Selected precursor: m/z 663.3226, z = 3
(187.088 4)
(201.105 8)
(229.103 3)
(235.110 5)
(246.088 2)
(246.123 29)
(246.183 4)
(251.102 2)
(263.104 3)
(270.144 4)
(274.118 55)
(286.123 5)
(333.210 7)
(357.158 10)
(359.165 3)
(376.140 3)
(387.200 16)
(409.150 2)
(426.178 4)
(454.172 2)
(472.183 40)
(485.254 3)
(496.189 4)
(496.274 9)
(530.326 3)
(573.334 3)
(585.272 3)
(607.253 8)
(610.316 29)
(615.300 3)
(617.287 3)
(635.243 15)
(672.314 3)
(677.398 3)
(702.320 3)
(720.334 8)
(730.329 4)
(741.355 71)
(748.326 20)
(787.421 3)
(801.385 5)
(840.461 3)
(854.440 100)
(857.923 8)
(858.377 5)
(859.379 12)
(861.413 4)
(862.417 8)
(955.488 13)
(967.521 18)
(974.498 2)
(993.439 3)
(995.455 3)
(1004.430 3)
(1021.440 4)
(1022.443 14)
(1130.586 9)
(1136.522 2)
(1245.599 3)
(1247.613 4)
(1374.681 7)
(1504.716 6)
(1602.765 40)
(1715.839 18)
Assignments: 246.183 -> y2 | 333.210 -> y3 | 496.274 -> y4 | 610.316 -> y5 | 741.355 -> y6 | 854.440 -> y7 | 967.521 -> y8 | 1130.586 -> y9 | 1245.599 -> y10 | 1504.716 -> y13 | 801.385 -> y14^2 | 857.923 -> y15^2 | 274.118 -> b2 | 387.200 -> b3 | 615.300 -> b5 | 672.314 -> b6 | 858.377 -> b8 | 1021.440 -> b9 | 1247.613 -> b11 | 246.123 -> a2 | 993.439 -> a9 | 246.088 -> int. MN | 251.102 -> int. YS | 286.123 -> int. PMG | 357.158 -> int. PMGA | 409.150 -> int. MNY | 472.183 -> int. PMGAD | 635.243 -> int. PMGADY
Match: SWLPMGADYIIMNYSVK, very strong
PTMs: none
Intensity explained: 66%
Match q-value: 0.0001

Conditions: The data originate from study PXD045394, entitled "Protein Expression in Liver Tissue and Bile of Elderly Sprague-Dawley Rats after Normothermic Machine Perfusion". The sample derives from Rattus norvegicus. Sample details: strain: Sprague-Dawley; material: liver tissue. The protease used was trypsin. Note that the instrument was impact II.